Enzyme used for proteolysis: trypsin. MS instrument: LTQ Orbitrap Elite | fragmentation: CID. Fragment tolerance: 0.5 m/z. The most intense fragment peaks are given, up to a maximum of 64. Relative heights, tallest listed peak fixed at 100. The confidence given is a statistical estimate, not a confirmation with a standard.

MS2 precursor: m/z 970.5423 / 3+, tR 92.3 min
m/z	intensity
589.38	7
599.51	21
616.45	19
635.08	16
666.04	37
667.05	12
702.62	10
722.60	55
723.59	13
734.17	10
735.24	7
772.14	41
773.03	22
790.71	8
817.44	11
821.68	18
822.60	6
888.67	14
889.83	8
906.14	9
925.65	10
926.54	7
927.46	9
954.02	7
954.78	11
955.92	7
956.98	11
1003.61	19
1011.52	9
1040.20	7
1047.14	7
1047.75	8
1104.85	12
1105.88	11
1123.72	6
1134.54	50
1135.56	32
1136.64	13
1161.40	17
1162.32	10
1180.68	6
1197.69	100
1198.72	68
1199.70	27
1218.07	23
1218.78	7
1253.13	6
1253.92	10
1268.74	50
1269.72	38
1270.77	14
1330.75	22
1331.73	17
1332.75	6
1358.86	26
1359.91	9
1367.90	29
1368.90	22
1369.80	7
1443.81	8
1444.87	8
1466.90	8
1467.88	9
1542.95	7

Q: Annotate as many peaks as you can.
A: y10 1197.69 | y10²⁺ 599.51 | y11 1268.74 | y11²⁺ 635.08 | y12 1367.90 | y13 1466.90 | y13²⁺ 734.17 | y14²⁺ 790.71 | y19²⁺ 1047.14 | y20²⁺ 1104.85 | y21²⁺ 1161.40 | y22²⁺ 1218.07 | b6 589.38 | b7 702.62 | b8 817.44 | b10 1003.61 | b11 1134.54 | b12²⁺ 616.45 | b13 1330.75 | b13²⁺ 666.04 | b14 1443.81 | b14²⁺ 722.60 | b15 1542.95 | b15²⁺ 772.14 | b16²⁺ 821.68 | y10-NH3 1180.68 | y16²⁺ or b9 888.67 | b11 isotope 1135.56 | y10 isotope 1198.72 | y11 isotope 1269.72 | b13 isotope 1331.73 | y12 isotope 1368.90 | b14 isotope 1444.87 | y13 isotope 1467.88

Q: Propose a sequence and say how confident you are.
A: HGPLALIDADMPVIVVAPNNELLEKLK
Confidence: secure, 99%

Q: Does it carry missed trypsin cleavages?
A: Yes; the enzyme missed 1, after K25.